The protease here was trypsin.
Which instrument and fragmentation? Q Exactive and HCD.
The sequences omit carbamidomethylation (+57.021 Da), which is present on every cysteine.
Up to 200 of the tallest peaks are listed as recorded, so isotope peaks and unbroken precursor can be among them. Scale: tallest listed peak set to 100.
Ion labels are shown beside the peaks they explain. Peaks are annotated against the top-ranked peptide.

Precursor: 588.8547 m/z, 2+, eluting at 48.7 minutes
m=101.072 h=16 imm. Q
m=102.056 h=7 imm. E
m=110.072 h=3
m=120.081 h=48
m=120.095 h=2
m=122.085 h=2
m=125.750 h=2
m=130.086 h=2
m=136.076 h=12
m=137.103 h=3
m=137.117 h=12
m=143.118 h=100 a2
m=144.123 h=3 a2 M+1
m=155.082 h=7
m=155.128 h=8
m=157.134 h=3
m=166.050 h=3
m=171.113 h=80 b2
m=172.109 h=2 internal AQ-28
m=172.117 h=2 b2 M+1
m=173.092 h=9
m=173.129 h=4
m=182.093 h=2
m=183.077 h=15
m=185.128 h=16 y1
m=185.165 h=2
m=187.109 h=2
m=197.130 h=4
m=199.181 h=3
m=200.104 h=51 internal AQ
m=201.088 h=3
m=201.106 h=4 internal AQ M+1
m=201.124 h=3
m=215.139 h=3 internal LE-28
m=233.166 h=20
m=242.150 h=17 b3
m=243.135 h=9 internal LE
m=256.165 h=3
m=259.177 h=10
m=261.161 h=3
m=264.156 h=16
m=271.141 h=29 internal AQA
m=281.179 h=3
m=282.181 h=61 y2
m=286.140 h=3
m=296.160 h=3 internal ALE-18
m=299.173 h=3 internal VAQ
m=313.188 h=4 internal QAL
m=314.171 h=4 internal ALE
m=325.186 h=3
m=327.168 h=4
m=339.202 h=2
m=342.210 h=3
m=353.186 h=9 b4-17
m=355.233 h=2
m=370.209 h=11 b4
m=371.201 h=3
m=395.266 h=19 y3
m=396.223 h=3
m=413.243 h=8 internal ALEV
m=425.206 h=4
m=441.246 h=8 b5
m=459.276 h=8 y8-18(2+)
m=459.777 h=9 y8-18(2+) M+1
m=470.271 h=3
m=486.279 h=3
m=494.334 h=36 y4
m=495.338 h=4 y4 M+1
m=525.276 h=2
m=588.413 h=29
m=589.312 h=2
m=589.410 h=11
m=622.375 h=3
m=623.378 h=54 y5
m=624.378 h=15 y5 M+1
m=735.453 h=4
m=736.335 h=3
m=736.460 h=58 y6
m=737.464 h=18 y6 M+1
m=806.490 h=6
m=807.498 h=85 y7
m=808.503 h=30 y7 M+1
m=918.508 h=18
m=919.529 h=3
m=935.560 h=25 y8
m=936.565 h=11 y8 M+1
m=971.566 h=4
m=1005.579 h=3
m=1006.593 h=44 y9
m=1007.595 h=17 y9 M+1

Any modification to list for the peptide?
Yes (a heavy SILAC label on R11).

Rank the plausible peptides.
#1 AVAQALEVIPR[+10.0083] (prob. 99%)

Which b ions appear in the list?
b2, b3, b4 and b5.

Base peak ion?
The ion a2 accounts for m/z 143.118: the first 2 residues (AV), charge 1+, minus CO.

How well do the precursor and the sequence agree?
The computed m/z is 588.8524; the error is therefore +4.0 ppm.

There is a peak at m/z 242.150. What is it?
The peak at m/z 242.150 belongs to b3, i.e. the first 3 residues (AVA), charge 1+.